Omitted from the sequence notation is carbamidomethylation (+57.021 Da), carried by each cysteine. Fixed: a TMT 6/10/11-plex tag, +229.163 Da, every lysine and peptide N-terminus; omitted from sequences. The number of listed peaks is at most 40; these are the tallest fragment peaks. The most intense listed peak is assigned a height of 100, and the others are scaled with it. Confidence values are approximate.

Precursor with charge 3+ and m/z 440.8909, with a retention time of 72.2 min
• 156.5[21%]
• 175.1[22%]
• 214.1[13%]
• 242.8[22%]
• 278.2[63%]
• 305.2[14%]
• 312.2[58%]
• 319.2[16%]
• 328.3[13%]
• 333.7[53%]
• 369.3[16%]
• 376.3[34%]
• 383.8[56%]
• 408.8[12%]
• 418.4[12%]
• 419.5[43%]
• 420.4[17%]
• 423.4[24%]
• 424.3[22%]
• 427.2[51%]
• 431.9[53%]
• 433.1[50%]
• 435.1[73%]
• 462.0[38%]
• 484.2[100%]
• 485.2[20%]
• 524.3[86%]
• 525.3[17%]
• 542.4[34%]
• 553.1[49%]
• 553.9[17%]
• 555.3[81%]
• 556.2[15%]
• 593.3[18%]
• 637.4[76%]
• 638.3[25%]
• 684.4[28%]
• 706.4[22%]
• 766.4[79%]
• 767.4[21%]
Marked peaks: 175.1 y1+; 214.1 y3++; 242.8 y4++; 278.2 y5++; 312.2 y2+; 383.8 b4++; 419.5 b5++; 427.2 y3+; 435.1 precursor-H2O+++; 484.2 y4+; 485.2 y4+ isotope; 524.3 b2+; 525.3 b2+ isotope; 555.3 y5+; 556.2 y5+ isotope; 637.4 b3+; 638.3 b3+ isotope; 684.4 y6+; 766.4 b4+; 767.4 b4+ isotope
Possible peptides: {"MYIEAGN[Deamidated]HR": "98%"}
Modified residues: deamidation on N7; Molecular formula: C54[13C]4H90N15[15N]O17S; Theoretical neutral mass: 1319.6495 Da; Backbone bonds with an ion: 7 of 8; Organism: Homo sapiens

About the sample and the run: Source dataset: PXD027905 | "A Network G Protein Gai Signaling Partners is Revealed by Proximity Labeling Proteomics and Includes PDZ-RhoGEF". This sample is of Homo sapiens origin. The enzyme used for digestion was trypsin. Acquisition: CID on Orbitrap Fusion. Low-resolution MS/MS; allow 0.5 m/z on fragment masses.